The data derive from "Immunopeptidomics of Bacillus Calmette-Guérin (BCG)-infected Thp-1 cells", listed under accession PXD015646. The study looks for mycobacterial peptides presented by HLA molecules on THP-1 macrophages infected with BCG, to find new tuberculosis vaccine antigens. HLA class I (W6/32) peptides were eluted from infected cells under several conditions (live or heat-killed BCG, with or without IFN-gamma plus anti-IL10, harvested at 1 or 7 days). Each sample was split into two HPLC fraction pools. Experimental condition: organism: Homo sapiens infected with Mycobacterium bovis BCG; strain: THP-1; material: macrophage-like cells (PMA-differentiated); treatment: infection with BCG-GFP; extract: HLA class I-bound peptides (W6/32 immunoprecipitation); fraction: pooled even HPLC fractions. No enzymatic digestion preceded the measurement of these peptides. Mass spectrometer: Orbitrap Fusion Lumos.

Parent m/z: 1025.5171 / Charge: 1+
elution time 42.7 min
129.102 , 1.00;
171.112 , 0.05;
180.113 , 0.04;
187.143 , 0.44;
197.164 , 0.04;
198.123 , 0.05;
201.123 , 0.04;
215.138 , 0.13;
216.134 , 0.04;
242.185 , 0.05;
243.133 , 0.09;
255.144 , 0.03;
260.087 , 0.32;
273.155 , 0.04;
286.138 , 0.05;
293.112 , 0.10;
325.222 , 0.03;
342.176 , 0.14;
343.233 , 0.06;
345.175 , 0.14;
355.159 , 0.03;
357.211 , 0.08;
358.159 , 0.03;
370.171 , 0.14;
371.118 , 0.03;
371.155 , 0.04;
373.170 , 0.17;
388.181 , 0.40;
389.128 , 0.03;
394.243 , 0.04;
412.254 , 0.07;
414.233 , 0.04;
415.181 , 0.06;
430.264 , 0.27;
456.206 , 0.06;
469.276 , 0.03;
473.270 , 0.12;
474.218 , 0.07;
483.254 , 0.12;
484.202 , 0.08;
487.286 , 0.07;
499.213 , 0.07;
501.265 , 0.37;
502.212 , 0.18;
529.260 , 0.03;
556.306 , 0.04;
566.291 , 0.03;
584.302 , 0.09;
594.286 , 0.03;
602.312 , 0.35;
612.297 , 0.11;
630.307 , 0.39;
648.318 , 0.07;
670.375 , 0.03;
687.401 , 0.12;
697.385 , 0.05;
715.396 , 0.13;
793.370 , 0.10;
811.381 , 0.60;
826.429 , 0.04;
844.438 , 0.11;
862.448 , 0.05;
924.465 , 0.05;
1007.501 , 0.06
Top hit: TIKSGDLEY (0.99)
Formula: C45H72N10O17; Calculated monoisotopic mass: 1024.5077 Da; Precursor mass error: +2.1 ppm; Intensity explained: 50%; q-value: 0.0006
What each peak is:
811.381  y7
924.465  y8 +I
215.138  b2 +TI
343.233  b3 +K
430.264  b4 +S
487.286  b5 +G
602.312  b6 +D
715.396  b7 +L
844.438  b8 +E
293.112  y2-18
793.370  y7-18
412.254  b4-18
469.276  b5-18
584.302  b6-18
697.385  b7-18
826.429  b8-18
187.143  a2
687.401  a7
1007.501  p-18
255.144  int(KSG-18)
260.087  int(SGD)
273.155  int(KSG)
286.138  int(GDL)
358.159  int(DLE)
373.170  int(SGDL)
388.181  int(KSGD)
415.181  int(GDLE)